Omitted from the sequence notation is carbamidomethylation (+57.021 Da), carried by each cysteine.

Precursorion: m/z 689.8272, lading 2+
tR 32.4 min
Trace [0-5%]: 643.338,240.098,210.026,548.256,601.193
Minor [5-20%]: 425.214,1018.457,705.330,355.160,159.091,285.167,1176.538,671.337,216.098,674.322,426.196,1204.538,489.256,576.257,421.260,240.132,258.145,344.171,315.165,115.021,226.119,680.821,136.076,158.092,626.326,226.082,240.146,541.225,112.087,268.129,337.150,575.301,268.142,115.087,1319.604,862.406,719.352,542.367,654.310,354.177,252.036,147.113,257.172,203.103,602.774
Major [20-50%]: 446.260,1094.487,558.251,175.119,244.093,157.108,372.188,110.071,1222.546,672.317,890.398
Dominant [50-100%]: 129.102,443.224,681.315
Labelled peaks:
  112.087 Imm-R-NH3
  136.076 Imm-Y
  157.108 y1-H2O
  158.092 y1-NH3
  159.091 Imm-W
  175.119 y1
  257.172 a2
  268.142 b2-NH3
  285.167 b2
  344.171 y2-NH3
  489.256 y3
  602.774 b9^2
  674.322 b5
  680.821 precursor-H2O^2
  681.315 precursor-NH3^2
  705.330 y5
  862.406 a7
  890.398 b7
  1018.457 b8
  1094.487 y8
  1176.538 a9
  1204.538 b9
  1222.546 y9
Assignment: RQPYESEQWR, probability 99%
Formula: C60H87N19O19 | Calculated monoisotopic mass: 1377.6426 Da | Backbone bonds with an ion: 6 of 9 | Stretches of unproven order: P3-E5, S6-E7

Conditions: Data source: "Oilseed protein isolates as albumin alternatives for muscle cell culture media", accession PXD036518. Proteolytic enzyme: trypsin. MS instrument: Orbitrap Exploris 480 | fragmentation: HCD.